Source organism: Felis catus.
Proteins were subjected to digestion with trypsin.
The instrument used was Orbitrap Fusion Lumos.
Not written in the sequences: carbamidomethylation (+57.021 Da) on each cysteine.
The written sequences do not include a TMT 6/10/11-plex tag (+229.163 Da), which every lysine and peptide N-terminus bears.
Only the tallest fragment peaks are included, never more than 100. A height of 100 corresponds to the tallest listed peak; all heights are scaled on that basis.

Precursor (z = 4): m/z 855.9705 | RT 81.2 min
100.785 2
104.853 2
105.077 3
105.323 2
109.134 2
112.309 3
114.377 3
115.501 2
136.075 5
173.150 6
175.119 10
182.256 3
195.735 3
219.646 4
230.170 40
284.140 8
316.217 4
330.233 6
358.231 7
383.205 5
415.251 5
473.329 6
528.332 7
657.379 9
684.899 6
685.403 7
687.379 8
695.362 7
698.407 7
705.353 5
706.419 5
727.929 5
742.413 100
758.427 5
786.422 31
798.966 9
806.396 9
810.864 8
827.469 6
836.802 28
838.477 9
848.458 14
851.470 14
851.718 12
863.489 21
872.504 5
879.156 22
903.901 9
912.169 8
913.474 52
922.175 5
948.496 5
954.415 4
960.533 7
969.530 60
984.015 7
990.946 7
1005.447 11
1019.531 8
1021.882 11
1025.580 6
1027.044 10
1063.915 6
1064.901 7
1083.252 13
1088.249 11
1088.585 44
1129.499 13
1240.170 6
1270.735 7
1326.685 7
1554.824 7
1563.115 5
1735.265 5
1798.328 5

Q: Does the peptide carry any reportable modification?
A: The answer is no.

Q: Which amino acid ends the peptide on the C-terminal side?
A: Arginine, i.e. R.

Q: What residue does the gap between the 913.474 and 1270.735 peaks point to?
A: A residue mass of 357.258, that of lysine (K) with a TMT 6/10/11-plex tag, matches the observed gap of 357.261.

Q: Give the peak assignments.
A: 175.119 (y1 +R); 687.379 (y7); 913.474 (y9 +PE); 1270.735 (y10 +K); 727.929 (y12 2+ +AL); 798.966 (y14 2+ +AA); 863.489 (y15 2+ +E); 969.530 (y17 2+ +PD); 1027.044 (y18 2+ +D); 879.156 (y21 3+ +PQK); 922.175 (y22 3+ +E); 1021.882 (y25 3+ +GLE); 358.231 (b1 +Q); 415.251 (b2 +G); 528.332 (b3 +L); 657.379 (b4 +E); 786.422 (b5 +E); 684.899 (b8 2+ +PQK); 742.413 (b9 2+ +D); 848.458 (b11 2+ +PD); 948.496 (b13 2+ +EA); 984.015 (b14 2+ +A); 1019.531 (b15 2+ +A); 836.802 (b17 3+ +LK); 912.169 (b19 3+ +PE); 1063.915 (b24 3+); 383.205 (y4-NH3); 960.533 (y17-H2O 2+); 330.233 (a1); 758.427 (a5); 851.470 (prec-H2O 4+); 851.718 (prec-NH3 4+); 698.407 (int PQKD); 230.170 (cleaved tag); 685.403 (b8 2+ isotope)

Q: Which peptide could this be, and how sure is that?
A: {"QGLEEPQKDPDEAAALKPELSSPAGR": 0.99}

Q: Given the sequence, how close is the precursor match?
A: With a calculated m/z of 855.9699, the error comes to +0.7 ppm.

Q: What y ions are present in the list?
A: y1, y7, y9, y10, y12, y14, y15, y17, y18, y21, y22 and y25.

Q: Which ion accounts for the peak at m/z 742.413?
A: m/z 742.413 = b9 2+; the first 9 residues (QGLEEPQKD), charge 2+.